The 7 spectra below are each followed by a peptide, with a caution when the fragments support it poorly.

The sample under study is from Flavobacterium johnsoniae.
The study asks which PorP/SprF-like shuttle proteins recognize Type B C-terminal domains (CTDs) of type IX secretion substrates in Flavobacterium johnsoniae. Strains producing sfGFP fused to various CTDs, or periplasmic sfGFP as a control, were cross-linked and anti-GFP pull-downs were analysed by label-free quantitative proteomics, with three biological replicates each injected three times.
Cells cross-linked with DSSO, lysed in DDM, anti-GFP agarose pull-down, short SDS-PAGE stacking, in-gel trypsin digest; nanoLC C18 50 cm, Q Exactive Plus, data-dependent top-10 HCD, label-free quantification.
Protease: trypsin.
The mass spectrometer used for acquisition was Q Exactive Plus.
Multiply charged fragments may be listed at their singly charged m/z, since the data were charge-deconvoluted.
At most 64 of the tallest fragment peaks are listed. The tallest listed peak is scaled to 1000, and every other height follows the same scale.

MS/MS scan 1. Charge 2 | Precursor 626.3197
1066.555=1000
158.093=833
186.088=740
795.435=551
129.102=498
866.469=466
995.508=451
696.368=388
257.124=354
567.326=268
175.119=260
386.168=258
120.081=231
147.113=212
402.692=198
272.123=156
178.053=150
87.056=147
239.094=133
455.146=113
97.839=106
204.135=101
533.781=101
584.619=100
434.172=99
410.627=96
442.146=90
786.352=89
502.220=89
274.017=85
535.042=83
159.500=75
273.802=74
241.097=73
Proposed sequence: [Carbamidomethyl]-GAAEAVEYTKR (confidence 70%)
Marked peaks: 1066.555: y(9) | 158.093: a(2) | 186.088: b(2) | 795.435: y(6) | 866.469: y(7) | 995.508: y(8) | 696.368: y(5) | 257.124: b(3) | 567.326: y(4) | 175.119: y(1) | 386.168: b(4) | 272.123: AAE internal | 87.056: a(1) | 533.781: y(9)²⁺

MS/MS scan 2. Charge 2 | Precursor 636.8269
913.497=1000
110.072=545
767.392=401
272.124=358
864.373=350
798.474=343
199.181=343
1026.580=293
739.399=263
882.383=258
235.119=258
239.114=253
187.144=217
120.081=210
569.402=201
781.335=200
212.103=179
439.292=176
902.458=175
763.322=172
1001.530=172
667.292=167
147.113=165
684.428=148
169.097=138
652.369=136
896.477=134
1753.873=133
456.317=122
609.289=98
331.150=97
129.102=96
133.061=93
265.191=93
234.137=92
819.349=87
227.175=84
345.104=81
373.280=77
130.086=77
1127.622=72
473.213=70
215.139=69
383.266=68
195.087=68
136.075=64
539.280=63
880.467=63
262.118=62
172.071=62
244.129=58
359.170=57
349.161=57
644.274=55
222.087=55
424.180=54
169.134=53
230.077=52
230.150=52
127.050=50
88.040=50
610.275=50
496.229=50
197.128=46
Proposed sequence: VD[Carbamidomethyl]VSYLFSASK (confidence 50%); [Carbamidomethyl]-VDVSYLFSASK (confidence 25%)
These differ only in where the modification sits.
Marked peaks (best match): 272.124: b(2) | 120.081: imm F | 902.458: y(8) | 1001.530: y(9) | 147.113: y(1) | 652.369: y(6) | 129.102: y(1)-H2O | 130.086: y(1)-NH3 | 136.075: imm Y | 539.280: y(5) | 244.129: a(2)

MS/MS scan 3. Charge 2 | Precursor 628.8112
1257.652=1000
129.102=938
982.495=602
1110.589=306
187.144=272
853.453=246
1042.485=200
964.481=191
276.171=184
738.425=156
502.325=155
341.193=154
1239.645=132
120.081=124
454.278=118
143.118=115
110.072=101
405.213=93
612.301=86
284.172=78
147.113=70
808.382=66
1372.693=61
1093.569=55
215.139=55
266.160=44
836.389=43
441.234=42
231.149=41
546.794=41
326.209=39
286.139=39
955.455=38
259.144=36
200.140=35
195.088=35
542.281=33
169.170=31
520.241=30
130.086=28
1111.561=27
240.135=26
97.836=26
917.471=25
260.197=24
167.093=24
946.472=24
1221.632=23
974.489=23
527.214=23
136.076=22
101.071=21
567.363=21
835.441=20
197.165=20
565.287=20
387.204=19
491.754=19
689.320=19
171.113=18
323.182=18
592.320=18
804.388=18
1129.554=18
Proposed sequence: not identified

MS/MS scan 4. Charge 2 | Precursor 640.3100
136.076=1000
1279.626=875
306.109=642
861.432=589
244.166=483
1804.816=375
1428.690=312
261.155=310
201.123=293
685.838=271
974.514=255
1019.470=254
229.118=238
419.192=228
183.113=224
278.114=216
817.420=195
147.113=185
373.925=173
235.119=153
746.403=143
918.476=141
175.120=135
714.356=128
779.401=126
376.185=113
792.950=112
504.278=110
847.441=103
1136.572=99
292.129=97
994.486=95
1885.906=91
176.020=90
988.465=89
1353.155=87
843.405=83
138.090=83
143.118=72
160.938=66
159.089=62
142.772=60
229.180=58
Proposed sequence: [Formyl]-GGYIDELKDNK (confidence 85%)
Marked peaks: 136.076: imm Y | 306.109: b(3) | 861.432: y(7) | 261.155: y(2) | 201.123: ID-CO internal | 974.514: y(8) | 1019.470: b(9) | 229.118: ID internal | 419.192: b(4) | 278.114: a(3) | 147.113: y(1) | 746.403: y(6) | 376.185: y(3) | 504.278: y(4)

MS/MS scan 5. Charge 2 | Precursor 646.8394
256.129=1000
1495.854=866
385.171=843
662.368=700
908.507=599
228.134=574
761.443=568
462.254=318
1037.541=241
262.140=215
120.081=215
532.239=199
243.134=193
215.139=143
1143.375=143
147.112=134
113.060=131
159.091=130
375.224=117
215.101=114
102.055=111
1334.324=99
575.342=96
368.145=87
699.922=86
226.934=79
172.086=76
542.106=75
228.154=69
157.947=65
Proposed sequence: [Formyl]-NIEFVSISIDK (confidence 90%)
Marked peaks: 256.129: b(2) | 385.171: b(3) | 662.368: y(6) | 908.507: y(8) | 228.134: a(2) | 761.443: y(7) | 462.254: y(4) | 1037.541: y(9) | 262.140: y(2) | 120.081: imm F | 532.239: b(4) | 243.134: IE internal | 215.139: IE-CO internal | 147.112: y(1) | 375.224: y(3) | 102.055: imm E | 575.342: y(5) | 368.145: b(3)-NH3

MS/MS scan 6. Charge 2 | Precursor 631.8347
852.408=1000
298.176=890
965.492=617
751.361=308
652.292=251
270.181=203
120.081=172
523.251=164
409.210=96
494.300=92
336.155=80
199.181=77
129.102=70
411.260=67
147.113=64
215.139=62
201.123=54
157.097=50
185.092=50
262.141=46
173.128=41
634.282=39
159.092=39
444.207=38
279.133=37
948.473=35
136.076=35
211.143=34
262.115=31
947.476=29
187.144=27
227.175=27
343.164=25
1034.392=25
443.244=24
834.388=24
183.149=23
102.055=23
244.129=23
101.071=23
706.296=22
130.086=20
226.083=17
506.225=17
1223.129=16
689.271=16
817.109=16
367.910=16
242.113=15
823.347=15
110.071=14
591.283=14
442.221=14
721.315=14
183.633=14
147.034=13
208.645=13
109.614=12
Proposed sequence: [Formyl]-GVIITVENFDK (confidence 85%)
Marked peaks: 852.408: y(7) | 298.176: b(3) | 965.492: y(8) | 751.361: y(6) | 652.292: y(5) | 270.181: a(3) | 120.081: imm F | 523.251: y(4) | 409.210: y(3) | 494.300: b(5)-H2O | 199.181: II-CO internal | 129.102: y(1)-H2O | 411.260: b(4) | 147.113: y(1) | 215.139: IT internal | 201.123: TV internal | 157.097: a(2) | 185.092: b(2) | 262.141: y(2) | 173.128: TV-CO internal | 634.282: y(5)-H2O | 444.207: TVEN internal | 948.473: y(8)-NH3 | 947.476: y(8)-H2O | 187.144: IT-CO internal | 227.175: II internal | 343.164: VEN internal | 102.055: imm E | 244.129: y(2)-H2O | 130.086: y(1)-NH3 | 506.225: y(4)-NH3

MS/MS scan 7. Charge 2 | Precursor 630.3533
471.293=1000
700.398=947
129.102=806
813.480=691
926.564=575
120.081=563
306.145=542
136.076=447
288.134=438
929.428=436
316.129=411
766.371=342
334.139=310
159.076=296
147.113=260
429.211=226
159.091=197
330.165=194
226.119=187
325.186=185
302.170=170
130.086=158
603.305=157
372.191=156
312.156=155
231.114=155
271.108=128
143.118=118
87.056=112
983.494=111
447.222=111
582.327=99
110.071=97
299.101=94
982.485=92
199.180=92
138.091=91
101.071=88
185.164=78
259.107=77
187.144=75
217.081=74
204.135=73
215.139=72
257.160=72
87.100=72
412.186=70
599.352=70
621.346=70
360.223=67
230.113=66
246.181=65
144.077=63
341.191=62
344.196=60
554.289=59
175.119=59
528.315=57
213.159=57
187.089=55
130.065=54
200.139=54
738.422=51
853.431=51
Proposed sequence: E[Carbamidomethyl]FLITQPQVK (confidence 60%); [Carbamidomethyl]-EFLITQPQVK (confidence 10%)
These differ only in where the modification sits.
Marked peaks (best match): 471.293: y(4) | 700.398: y(6) | 129.102: y(1)-H2O | 813.480: y(7) | 926.564: y(8) | 120.081: imm F | 306.145: a(2) | 316.129: b(2)-H2O | 334.139: b(2) | 159.076: a(1) | 147.113: y(1) | 429.211: b(3)-H2O | 226.119: QP internal | 325.186: PQV internal | 130.086: y(1)-NH3 | 447.222: b(3) | 582.327: y(5)-NH3 | 101.071: imm Q | 187.144: IT-CO internal | 215.139: IT internal | 599.352: y(5) | 621.346: precursor-H2O²⁺ | 230.113: TQ internal | 246.181: y(2) | 528.315: y(9)-H2O²⁺